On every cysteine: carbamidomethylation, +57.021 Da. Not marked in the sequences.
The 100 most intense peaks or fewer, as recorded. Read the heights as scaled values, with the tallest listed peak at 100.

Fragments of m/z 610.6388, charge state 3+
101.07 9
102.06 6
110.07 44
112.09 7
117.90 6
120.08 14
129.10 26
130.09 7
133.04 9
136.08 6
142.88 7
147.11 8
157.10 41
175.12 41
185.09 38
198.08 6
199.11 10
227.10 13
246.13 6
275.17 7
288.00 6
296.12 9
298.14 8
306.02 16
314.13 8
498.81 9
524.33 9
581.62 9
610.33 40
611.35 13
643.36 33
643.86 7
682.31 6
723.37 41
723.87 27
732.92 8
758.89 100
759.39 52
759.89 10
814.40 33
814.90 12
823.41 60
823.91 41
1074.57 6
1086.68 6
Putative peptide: SPEACCELTLQPLRR
Certainty: probable
Molecular formula: C75H128N24O25S2
Monoisotopic mass: 1828.8924 Da
Matched intensity: 73%
Bonds covered: 7 of 14
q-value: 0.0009
Order taken from the database: C6-E7, L8-R14
Peak assignments: 175.12 (y1) | 498.81 (y8^2) | 643.36 (y10^2) | 723.37 (y11^2) | 758.89 (y12^2) | 823.41 (y13^2) | 581.62 (y14^3) | 185.09 (b2) | 314.13 (b3) | 524.33 (y4-NH3) | 814.40 (y13-H2O^2) | 296.12 (b3-H2O) | 157.10 (a2) | 199.11 (internal PE-CO) | 227.10 (internal PE) | 298.14 (internal PEA) | 101.07 (Q immonium) | 102.06 (E immonium) | 112.09 (R-NH3 immonium) | 133.04 (C(cam) immonium) | 643.86 (y10^2 isotope) | 723.87 (y11^2 isotope) | 759.39 (y12^2 isotope) | 759.89 (y12^2 2nd isotope) | 814.90 (y13-H2O^2 isotope) | 823.91 (y13^2 isotope)

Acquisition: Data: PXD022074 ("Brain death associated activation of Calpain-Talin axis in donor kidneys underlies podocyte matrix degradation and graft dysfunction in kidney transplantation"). Sample origin: Homo sapiens. Recorded for this sample: run type: fraction series; material: kidney cortex biopsy, pooled; fraction: gel slice 16. Proteins were cut into peptides with trypsin. Run on Q Exactive HF.